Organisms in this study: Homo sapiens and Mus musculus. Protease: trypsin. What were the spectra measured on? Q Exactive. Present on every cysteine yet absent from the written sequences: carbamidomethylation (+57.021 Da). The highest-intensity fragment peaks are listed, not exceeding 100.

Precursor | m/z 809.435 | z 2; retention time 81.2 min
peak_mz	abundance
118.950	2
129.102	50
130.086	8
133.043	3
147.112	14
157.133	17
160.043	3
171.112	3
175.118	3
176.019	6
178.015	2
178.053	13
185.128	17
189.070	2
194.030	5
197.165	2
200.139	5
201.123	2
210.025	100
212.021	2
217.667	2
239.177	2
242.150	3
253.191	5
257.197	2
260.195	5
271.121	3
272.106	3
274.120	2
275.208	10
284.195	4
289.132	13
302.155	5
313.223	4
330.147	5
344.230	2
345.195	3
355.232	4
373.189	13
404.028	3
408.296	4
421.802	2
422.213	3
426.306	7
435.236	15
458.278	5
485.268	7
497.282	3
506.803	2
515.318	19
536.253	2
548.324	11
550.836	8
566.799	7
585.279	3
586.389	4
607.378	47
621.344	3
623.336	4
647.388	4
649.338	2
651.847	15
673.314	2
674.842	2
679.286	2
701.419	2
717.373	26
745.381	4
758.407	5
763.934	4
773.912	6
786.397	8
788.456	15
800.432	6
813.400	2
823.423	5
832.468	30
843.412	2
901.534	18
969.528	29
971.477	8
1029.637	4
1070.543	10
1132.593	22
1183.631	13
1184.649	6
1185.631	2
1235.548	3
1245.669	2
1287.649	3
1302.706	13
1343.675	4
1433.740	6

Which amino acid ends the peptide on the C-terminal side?
K, lysine.

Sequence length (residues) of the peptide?
14 residues in total.

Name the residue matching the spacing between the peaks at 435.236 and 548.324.
Delta = 113.088; match: leucine or isoleucine (L/I) (residue mass 113.084).

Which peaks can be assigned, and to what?
147.112 -> y1, 275.208 -> y2, 435.236 -> y3, 548.324 -> y4, 647.388 -> y5, 832.468 -> y7, 969.528 -> y8, 485.268 -> y8^2, 1132.593 -> y9, 566.799 -> y9^2, 1245.669 -> y10, 623.336 -> y10^2, 1302.706 -> y11, 651.847 -> y11^2, 1433.740 -> y12, 717.373 -> y12^2, 773.912 -> y13^2, 185.128 -> b2, 373.189 -> b4, 649.338 -> b6, 786.397 -> b7, 843.412 -> b8, 422.213 -> b8^2, 971.477 -> b9, 1070.543 -> b10, 1183.631 -> b11, 129.102 -> y1-H2O, 130.086 -> y1-NH3, 257.197 -> y2-H2O, 157.133 -> a2, 345.195 -> a4, 621.344 -> a6, 800.432 -> prec-H2O^2, 171.112 -> GL internal, 189.070 -> MG internal, 274.120 -> LC internal, 289.132 -> CK internal, 302.155 -> LMG internal, 133.043 -> C(cam) immonium

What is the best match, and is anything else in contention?
1. ALMGLYHGQVLCKK	near certain

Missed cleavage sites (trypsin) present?
1 found, after K13.